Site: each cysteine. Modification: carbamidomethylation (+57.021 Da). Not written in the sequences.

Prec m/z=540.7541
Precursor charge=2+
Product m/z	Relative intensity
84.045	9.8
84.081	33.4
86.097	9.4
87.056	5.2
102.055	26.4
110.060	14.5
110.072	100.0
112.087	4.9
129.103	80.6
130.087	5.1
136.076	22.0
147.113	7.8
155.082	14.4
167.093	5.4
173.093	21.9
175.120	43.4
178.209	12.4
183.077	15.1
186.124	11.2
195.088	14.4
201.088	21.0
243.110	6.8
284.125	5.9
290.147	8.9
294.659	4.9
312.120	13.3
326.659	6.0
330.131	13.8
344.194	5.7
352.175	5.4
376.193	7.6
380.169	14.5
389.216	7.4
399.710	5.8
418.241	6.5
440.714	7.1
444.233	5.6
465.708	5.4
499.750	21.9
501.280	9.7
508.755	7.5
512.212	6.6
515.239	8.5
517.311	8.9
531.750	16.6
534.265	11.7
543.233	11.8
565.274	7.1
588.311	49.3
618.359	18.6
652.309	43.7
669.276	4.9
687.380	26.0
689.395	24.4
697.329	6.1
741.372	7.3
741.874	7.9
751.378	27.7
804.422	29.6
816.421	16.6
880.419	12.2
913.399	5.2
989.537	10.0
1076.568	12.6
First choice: EAEVSM(+15.99)KDR
Confidence in the match: very strong
PTMs: oxidation on M6
Molecular formula: C42H73N13O18S
Calculated monoisotopic mass: 1079.4917 Da
Precursor error: +1.8 ppm
Explained intensity: 46%
Cleavages seen: 7 of 8
Observed mass: 1079.494 Da
Residues whose order the peaks leave open: E1-A2
Annotation:
| m/z | ion |
|---|---|
| 84.045 | imm. E-H2O |
| 84.081 | imm. K-NH3 |
| 102.055 | a1 |
| 112.087 | imm. R-NH3 |
| 173.093 | a2 |
| 175.120 | y1 |
| 183.077 | b2-H2O |
| 201.088 | b2 |
| 290.147 | y2 |
| 294.659 | y5-CH4SO²⁺ |
| 312.120 | b3-H2O |
| 326.659 | y5²⁺ |
| 330.131 | b3 |
| 344.194 | y6-CH4SO²⁺ |
| 376.193 | y6²⁺ |
| 418.241 | y3 |
| 440.714 | y7²⁺ |
| 501.280 | y4-CH4SO |
| 508.755 | precursor-CH4SO²⁺ |
| 531.750 | precursor-H2O²⁺ |
| 565.274 | y4 |
| 588.311 | y5-CH4SO |
| 652.309 | y5 |
| 687.380 | y6-CH4SO |
| 751.378 | y6 |
| 816.421 | y7-CH4SO |
| 880.419 | y7 |

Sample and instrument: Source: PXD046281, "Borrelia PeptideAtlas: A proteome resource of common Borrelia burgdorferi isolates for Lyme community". Sample from Borreliella burgdorferi. Conditions of this sample: run type: fraction series; strain: B31-5A4; extract: total proteome, high pH reversed-phase fractionation; fraction: fraction 4.